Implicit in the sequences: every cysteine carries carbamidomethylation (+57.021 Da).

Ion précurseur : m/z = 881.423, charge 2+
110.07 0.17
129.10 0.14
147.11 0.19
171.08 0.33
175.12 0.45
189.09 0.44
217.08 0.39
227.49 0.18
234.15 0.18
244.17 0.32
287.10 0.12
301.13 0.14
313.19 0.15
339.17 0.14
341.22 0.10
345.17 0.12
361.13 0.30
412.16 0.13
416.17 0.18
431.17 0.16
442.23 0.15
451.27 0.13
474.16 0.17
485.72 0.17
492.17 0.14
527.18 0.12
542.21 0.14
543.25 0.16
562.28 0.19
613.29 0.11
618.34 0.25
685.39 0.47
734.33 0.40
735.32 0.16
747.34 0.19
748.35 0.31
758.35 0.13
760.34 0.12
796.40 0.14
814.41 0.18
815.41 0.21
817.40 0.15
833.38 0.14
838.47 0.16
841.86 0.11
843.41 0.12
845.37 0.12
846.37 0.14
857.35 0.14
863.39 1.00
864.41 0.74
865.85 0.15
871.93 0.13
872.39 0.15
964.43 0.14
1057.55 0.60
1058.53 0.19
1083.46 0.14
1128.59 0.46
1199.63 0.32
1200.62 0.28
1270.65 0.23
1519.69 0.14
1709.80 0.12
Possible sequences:
#1 STGDMAAAGSVEPSKEPK, probability 99%
Mods: none | Molecular formula: C72H120N20O29S | Calculated mass: 1760.8251 Da | Matched intensity: 34% | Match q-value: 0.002 | Protein: Tight junction protein 2 (TJP2, A0A3Q1NJS7) | Taxon: Bos taurus
Identified fragments:
ion	m/z
y1-H2O	129.10
y1	147.11
b2-H2O	171.08
b2	189.09
y2	244.17
internal PSK	313.19
internal SKE	345.17
b4	361.13
internal EPSK	442.23
b5-H2O	474.16
b5	492.17
y6	685.39
y7-H2O	796.40
p-H2O^2	872.39
y10	1057.55
y11	1128.59
y12	1199.63
y13	1270.65

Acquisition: Organism(s): Bos taurus. Recorded for this sample: strain: Holstein; material: rumen epithelium. Enzyme used for proteolysis: trypsin. Instrument used: Q Exactive HF. Fragmentation used: HCD.